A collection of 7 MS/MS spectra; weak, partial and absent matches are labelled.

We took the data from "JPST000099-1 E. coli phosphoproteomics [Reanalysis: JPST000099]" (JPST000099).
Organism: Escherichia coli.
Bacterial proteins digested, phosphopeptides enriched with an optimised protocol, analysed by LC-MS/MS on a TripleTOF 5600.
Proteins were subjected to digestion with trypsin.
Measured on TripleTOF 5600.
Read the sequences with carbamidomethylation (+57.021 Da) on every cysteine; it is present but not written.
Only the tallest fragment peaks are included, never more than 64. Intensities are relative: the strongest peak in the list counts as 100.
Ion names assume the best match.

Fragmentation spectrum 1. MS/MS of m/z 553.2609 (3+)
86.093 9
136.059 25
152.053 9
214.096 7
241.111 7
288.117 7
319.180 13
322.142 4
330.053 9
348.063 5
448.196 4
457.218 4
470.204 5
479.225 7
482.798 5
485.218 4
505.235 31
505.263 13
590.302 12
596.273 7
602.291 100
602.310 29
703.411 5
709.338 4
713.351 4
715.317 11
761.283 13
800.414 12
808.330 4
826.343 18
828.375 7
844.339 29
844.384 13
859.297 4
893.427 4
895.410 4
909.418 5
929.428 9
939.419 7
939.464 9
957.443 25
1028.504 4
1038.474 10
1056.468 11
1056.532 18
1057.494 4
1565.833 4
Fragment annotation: y3 (319.18); y5 (505.24); y6 (602.29); b4 (485.22); b6 (715.32); b7 (844.34); b8 (957.44); b8(2+) (479.23); b7-H2O (826.34); b8-H2O (939.42); b9-H2O (1038.47)
ID: EAFHETELVPGEGSR
Certainty: probable

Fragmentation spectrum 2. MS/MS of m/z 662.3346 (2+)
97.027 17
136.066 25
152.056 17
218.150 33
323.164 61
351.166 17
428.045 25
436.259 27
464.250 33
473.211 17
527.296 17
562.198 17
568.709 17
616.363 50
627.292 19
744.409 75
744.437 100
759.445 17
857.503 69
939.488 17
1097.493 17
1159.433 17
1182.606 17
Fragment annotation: y2 (218.15); y6 (616.36); y7 (744.44); y8 (857.50)
ID: ES[Phospho]GIIQGDLIAK
Certainty: probable

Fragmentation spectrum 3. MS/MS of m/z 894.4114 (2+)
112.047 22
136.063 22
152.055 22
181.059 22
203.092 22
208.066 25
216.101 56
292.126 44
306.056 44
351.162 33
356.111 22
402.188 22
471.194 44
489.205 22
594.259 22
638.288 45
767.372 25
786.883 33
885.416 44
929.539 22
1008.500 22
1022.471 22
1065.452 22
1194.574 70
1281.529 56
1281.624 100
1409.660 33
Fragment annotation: y9 (1194.57); y11 (1409.66); b3 (216.10); b6 (594.26); b9 (1022.47); parent-H2O(2+) (885.42)
ID: SGAYQSWIEQNYEGR
Certainty: probable

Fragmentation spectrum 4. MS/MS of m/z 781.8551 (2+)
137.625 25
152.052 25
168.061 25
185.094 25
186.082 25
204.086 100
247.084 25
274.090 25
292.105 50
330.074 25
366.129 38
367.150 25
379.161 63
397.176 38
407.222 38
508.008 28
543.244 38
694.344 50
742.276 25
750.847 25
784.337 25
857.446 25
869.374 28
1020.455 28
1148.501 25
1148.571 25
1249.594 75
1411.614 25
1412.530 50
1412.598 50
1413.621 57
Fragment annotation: y3 (407.22); y6 (694.34); y8 (1020.46); y10 (1249.59); b5 (543.24); b7 (869.37); b4-H2O (397.18); a2 (185.09)
ID: DPTTQYYTGEYPK
Certainty: probable

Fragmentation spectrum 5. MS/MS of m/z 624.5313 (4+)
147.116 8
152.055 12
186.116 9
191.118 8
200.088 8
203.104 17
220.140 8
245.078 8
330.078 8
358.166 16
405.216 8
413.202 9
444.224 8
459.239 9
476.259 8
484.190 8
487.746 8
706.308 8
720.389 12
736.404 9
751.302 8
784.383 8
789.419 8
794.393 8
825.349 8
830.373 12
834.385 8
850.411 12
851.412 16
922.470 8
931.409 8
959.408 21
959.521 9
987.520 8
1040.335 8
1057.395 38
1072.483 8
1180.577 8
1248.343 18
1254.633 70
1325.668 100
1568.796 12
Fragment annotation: y7 (850.41); y10 (1254.63); y11 (1325.67); y13(2+) (784.38); b9-H3PO4 (959.41); b9-NH3 (1040.34); b10-H3PO4 (1072.48); internal AFTR (476.26)
ID: T[Phospho]EQATTTDELAFTRPYGEQEK
Certainty: possible
Close rivals: TEQAT[Phospho]TTDELAFTRPYGEQEK [unlikely]; TEQATT[Phospho]TDELAFTRPYGEQEK [unlikely]; TEQATTT[Phospho]DELAFTRPYGEQEK [unlikely]
Same sequence; the site is what is uncertain.

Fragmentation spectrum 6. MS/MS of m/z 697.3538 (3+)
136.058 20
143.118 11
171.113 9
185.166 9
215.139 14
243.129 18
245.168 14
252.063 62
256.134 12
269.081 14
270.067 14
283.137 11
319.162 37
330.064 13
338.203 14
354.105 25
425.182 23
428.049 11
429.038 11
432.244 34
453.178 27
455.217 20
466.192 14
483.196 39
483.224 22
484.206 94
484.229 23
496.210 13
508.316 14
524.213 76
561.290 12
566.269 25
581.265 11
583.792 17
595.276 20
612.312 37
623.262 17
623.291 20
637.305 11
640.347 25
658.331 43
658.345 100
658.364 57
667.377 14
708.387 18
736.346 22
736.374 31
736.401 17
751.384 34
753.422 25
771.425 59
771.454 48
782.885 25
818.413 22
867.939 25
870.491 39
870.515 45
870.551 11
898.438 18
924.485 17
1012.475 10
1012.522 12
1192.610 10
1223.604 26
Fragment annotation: y4 (581.27); y6 (751.38); y7 (898.44); y8 (1012.48); y13(2+) (782.89); y15(2+) (867.94); y16(2+) (924.49); b11 (1192.61); b3-H2O (338.20); b5-H2O (508.32); a2 (215.14)
ID: ELIVASSYSKNFGLYNER
Certainty: probable

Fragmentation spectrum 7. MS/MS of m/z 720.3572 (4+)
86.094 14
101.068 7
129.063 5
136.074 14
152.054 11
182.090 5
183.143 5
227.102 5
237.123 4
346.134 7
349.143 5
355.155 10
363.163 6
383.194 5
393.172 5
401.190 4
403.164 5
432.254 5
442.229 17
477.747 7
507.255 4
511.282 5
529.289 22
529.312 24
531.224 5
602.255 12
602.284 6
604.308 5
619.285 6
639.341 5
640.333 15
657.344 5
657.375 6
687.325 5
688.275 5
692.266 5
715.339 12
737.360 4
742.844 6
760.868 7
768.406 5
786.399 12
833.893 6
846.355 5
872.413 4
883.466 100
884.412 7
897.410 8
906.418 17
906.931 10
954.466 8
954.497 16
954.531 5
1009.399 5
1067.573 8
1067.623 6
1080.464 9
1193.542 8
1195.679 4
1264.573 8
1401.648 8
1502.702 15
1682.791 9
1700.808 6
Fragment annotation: y4 (432.25); y5 (529.29); y6 (657.34); y7 (786.40); y8 (883.47); y8(2+) (442.23); y9 (954.50); y9(2+) (477.75); y10 (1067.57); b3 (363.16); b6 (619.29); b16(2+) (906.42); y5-H2O (511.28); y6-H2O (639.34); y6-NH3 (640.33); b2-H2O (182.09); b3-NH3 (346.13); b4-NH3 (403.16); b5-NH3 (531.22); b6-NH3 (602.26); b7-NH3 (715.34); b10-NH3 (1080.46); b13-H2O (1401.65); b14-H2O (1502.70); b16-H2O(2+) (897.41); internal PE (227.10); internal PLGD (383.19); Imm-L/I (86.09); Imm-Y (136.07)
ID: QAYGQALAMYHGQTYQIAPEQPLGDK
Certainty: probable